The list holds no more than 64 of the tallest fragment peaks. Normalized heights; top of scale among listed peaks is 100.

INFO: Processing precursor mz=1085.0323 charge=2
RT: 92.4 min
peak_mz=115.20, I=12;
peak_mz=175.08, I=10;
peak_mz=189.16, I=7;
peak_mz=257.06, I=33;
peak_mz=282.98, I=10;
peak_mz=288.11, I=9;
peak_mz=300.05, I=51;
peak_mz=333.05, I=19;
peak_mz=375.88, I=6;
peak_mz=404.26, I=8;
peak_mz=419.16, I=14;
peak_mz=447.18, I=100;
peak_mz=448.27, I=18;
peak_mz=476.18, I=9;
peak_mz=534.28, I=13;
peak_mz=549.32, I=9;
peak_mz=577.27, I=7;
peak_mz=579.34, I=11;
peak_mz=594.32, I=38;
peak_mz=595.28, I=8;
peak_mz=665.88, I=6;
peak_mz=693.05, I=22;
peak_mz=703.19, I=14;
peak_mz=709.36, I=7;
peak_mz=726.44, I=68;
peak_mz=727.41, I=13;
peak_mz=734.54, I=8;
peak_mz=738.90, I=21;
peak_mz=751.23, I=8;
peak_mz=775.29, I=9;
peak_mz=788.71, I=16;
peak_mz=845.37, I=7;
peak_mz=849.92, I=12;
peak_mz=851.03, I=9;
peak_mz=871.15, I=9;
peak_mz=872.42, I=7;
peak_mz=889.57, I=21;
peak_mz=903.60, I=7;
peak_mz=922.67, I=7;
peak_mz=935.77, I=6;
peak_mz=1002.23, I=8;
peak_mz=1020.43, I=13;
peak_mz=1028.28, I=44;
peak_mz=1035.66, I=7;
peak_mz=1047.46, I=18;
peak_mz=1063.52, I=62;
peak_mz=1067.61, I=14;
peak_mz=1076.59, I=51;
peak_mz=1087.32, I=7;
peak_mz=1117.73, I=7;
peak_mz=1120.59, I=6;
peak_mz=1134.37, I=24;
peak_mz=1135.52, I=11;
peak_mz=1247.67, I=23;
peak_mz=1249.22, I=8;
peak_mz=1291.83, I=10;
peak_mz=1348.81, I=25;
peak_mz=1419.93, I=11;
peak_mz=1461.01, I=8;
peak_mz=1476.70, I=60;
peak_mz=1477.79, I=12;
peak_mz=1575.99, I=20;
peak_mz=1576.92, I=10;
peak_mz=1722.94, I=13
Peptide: (carb)-AGQFFVGATLNMYPGPKGDR
Confidence: 85%
Calculated monoisotopic mass: 2168.0473 Da | Error: +1.3 ppm | Matched intensity: 63% | Backbone bonds with an ion: 13 of 19 | Order taken from the database: G2-Q3, P14-D19
Assigned peaks: 115.20 b1, 175.08 y1, 282.98 b3-NH3, 300.05 b3, 419.16 a4, 447.18 b4, 448.27 b4 isotope, 577.27 b5-NH3, 594.32 b5, 595.28 b5 isotope, 665.88 y12-H2O++, 709.36 y7-NH3, 726.44 y7, 727.41 y7 isotope, 738.90 y14++, 788.71 y15++, 872.42 y8-NH3, 889.57 y8, 922.67 b9, 935.77 y17++, 1020.43 y9, 1028.28 y19++, 1035.66 b10, 1117.73 y10-NH3, 1134.37 y10, 1135.52 y10 isotope, 1247.67 y11, 1348.81 y12, 1419.93 y13, 1476.70 y14, 1477.79 y14 isotope, 1575.99 y15, 1576.92 y15 isotope, 1722.94 y16

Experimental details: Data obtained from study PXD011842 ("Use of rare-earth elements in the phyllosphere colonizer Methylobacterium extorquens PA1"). Sample organism: Methylorubrum extorquens PA1. Sample details: strain: PA1; material: bacterial cells. The peptides come from proteins digested with trypsin. Acquisition details: instrument Orbitrap Fusion, fragmentation HCD. Low-resolution MS/MS; allow 0.5 m/z on fragment masses.